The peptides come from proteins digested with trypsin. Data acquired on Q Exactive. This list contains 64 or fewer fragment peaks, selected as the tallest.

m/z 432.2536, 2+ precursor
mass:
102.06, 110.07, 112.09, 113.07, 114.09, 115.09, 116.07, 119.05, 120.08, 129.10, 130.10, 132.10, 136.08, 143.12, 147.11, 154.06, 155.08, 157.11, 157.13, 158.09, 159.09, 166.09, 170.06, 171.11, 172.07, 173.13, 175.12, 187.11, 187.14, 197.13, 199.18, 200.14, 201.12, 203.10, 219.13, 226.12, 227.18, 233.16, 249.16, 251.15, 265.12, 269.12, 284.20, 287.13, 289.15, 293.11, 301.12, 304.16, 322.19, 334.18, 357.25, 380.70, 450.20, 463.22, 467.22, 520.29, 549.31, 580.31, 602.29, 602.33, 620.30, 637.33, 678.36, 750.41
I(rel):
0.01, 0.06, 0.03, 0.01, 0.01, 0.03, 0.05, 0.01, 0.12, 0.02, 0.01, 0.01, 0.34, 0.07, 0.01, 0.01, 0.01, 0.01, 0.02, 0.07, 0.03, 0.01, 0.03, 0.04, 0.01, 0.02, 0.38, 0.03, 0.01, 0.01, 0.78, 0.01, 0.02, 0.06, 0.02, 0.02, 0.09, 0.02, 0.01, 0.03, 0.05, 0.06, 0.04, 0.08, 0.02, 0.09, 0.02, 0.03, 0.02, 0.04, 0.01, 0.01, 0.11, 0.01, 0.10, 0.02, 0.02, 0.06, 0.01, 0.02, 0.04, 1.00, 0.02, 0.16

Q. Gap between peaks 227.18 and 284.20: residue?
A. The step is 57.02; glycine (G) has residue mass 57.02 and matches it.

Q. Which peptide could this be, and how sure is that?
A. LIGLYER (99%)

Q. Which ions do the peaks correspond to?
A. y(1) (175.12), y(2) (304.16), y(3) (467.22), y(4) (580.31), y(5) (637.33), y(6) (750.41), b(2) (227.18), b(3) (284.20), y(1)-H2O (157.11), y(1)-NH3 (158.09), y(2)-NH3 (287.13), y(3)-NH3 (450.20), y(5)-NH3 (620.30), a(2) (199.18), internal IG-CO (143.12), internal IG (171.11), internal YE-CO (265.12), internal YE (293.11), internal GLY (334.18), internal GLYE (463.22), Imm-E (102.06), Imm-R-NH3 (112.09), Imm-Y (136.08)